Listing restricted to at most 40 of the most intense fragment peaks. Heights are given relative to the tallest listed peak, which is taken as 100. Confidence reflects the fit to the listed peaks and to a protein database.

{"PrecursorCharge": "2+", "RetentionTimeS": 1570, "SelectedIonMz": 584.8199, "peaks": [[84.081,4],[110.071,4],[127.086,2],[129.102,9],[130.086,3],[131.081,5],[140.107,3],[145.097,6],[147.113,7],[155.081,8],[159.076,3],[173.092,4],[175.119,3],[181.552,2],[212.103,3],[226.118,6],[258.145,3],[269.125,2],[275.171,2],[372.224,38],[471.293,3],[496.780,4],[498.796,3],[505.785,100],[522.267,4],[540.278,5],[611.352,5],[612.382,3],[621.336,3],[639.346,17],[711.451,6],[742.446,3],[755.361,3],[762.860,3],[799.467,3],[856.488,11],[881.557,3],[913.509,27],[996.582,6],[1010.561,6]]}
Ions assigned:
y1	147.113
y2	275.171
y3	372.224
y4	471.293
y6	742.446
y7	799.467
y8	856.488
y9	913.509
y10	1010.561
y10++	505.785
b2	159.076
y1-H2O	129.102
y1-NH3	130.086
y2-NH3	258.145
y10-H2O++	496.780
a2	131.081
int. PG-CO	127.086
int. PG	155.081
int. PGG	212.103
int. PQ	226.118
int. PGGG	269.125
int. PGGGSK(+56.03)	540.278
imm. K-NH3	84.081
Best candidate: SAPGGGSK(+56.03)VPQK (0.90)
PTMs: propionylation on K8; Mass error: +0.4 ppm; Bond coverage: 9 of 11; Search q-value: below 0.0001; Precursor neutral mass: 1167.625 Da; Order taken from the database: S1-A2, S7-K8

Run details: Species listed for the study: Escherichia coli and Homo sapiens. Sample details: strain: A549; material: cells; treatment: no fixation; dose: 1 mM labeling reagent; time: 30 min labeling; medium: Ham's F-12K with 10% FBS. Protein cleavage by trypsin. The measurements used Orbitrap Eclipse as the mass spectrometer and HCD for fragmentation.